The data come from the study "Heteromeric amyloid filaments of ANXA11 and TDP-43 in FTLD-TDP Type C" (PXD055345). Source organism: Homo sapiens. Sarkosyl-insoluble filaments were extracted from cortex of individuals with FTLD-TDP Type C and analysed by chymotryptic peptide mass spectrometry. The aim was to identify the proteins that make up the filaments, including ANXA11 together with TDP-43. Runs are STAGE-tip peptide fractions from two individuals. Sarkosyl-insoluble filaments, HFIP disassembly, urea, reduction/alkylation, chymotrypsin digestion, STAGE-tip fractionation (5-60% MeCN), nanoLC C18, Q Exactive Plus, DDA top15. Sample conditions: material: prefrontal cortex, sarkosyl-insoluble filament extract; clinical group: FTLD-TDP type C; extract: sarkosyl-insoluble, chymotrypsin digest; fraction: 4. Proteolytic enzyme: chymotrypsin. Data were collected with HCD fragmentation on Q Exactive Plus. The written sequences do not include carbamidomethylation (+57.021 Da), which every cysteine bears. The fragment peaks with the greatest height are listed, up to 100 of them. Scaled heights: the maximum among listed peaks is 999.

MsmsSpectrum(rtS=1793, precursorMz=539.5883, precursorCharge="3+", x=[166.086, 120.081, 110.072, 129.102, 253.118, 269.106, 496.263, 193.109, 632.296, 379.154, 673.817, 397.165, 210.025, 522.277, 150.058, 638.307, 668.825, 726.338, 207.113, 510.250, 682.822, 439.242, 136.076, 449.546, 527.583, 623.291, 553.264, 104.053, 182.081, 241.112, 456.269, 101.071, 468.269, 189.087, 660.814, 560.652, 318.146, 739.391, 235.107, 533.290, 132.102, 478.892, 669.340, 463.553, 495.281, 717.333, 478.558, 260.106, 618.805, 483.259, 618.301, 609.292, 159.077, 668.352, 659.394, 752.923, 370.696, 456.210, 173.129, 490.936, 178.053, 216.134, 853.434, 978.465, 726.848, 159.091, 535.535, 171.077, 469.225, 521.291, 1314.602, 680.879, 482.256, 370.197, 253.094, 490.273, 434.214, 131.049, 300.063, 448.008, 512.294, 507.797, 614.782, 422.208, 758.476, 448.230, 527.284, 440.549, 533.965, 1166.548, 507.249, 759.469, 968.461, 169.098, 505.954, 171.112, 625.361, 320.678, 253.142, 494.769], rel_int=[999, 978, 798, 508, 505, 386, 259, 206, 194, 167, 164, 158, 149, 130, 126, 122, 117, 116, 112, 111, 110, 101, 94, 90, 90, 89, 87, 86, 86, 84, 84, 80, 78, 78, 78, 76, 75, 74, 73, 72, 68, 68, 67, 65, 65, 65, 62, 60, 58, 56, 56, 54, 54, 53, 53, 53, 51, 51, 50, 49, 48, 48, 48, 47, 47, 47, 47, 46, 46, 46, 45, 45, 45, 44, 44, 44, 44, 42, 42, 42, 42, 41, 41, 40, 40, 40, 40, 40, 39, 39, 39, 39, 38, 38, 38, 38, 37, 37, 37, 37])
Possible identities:
- HMQLQSKHDSATSF	99%
PTMs: none
Monoisotopic mass: 1615.7413 Da
Precursor error: +1.1 ppm
Intensity explained: 53%
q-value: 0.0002
Protein: Beta-soluble NSF attachment protein (NAPB, Q9H115)
Taxon: Homo sapiens
Order taken from the database: H1-M2, S6-K7, H8-D9, S10-A11
What each peak is: 101.071: immonium Q, 104.053: immonium M, 110.072: immonium H, 120.081: immonium F, 159.077: int. SA, 166.086: y1, 171.077: int. TS-H2O, 189.087: int. TS, 216.134: int. SK, 235.107: y2-H2O, 241.112: a2, 253.094: int. HD, 253.118: y2, 260.106: int. MQ, 269.106: b2, 379.154: b3-H2O, 397.165: b3, 482.256: a4, 510.250: b4, 553.264: b9²⁺, 623.291: b11-H2O²⁺, 632.296: b11²⁺, 638.307: b5, 673.817: b12-H2O²⁺, 682.822: b12²⁺, 717.333: b13-H2O²⁺, 726.338: b13²⁺, 853.434: b7